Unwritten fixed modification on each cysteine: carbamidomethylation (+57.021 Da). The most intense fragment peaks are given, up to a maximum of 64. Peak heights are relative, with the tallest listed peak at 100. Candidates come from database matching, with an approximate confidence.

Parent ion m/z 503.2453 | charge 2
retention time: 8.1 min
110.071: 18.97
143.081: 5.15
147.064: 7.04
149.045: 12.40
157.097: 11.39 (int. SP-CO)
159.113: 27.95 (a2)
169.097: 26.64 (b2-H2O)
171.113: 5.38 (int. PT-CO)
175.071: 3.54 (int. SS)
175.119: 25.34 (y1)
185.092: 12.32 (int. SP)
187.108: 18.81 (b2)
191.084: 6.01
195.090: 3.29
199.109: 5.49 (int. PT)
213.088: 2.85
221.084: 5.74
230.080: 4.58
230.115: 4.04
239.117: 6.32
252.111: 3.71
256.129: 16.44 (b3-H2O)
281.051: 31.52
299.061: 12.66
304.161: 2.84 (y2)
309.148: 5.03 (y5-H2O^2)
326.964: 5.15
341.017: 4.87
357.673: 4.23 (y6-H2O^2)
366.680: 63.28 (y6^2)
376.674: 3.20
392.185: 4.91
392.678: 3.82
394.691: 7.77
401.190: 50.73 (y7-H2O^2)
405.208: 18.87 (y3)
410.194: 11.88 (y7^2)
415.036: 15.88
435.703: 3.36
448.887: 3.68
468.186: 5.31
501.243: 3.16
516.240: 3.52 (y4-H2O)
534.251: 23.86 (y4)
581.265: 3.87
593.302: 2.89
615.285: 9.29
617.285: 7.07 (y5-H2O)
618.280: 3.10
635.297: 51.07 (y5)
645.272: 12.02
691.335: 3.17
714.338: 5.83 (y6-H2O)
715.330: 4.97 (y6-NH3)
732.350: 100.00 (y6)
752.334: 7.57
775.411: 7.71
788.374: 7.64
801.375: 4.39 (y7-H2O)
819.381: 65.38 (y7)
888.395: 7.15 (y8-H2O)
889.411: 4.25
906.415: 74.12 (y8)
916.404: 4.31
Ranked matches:
1. VSSPTETER (99%)
Elemental formula: C40H68N12O18 | Calculated mass: 1004.4775 Da | Precursor mass error: -1.4 ppm | Share of listed intensity explained: 72% | Bond coverage: 8 of 8 | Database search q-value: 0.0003 | Protein: Protein S100 (S100A11, A0ABI0NLF3) | Position in protein: 43-51 | Measured neutral mass: 1004.476 Da | Stretches of unproven order: none

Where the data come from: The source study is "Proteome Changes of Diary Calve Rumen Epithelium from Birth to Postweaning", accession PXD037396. Species of origin: Bos taurus. Digest: trypsin. Data were collected with HCD fragmentation on Q Exactive HF.